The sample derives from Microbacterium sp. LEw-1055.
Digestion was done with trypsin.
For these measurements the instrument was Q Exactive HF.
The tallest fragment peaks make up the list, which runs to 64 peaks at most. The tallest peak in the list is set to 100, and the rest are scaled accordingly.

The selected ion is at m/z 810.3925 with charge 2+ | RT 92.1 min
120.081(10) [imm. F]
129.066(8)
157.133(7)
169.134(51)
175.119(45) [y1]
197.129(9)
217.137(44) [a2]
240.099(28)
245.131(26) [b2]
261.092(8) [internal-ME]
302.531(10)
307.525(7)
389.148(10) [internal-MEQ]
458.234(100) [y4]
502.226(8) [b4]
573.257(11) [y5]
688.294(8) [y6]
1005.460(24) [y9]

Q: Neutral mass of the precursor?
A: The value is 1618.770 Da, the product of (m/z − 1.00728) and 2.

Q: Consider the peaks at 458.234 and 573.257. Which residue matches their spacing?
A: Observed 115.023, residue mass 115.027, matched to aspartate (D).

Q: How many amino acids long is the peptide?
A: A total of 14 residues.

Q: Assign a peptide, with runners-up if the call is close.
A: LMEQLGFLDDPADR (prob. 0.99)